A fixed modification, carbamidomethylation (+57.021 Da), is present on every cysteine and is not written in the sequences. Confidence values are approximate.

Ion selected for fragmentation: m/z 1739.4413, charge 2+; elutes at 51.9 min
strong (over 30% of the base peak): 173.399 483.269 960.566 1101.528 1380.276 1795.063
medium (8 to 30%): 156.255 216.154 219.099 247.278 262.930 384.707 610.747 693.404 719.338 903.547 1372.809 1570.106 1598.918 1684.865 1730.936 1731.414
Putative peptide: GDFQIGTPEGVPLGSDIPVNLAINLGPLPLPPGGR
Confidence: possible
Peak assignments: 483.27 = y5, 693.40 = y7, 719.34 = b7, 903.55 = y9, 960.57 = y10, 1101.53 = b11, 1380.28 = y28^2, 1730.94 = prec-NH3^2, 1795.06 = y18

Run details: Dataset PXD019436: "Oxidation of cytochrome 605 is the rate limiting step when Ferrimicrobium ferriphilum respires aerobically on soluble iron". The sample comes from Ferrimicrobium acidiphilum DSM 19497. The sample: run type: fraction series; strain: DSM 19497; material: cells; fraction: basic reverse phase fraction 03. enzyme=trypsin. Spectra from Orbitrap Fusion, fragmentation method HCD.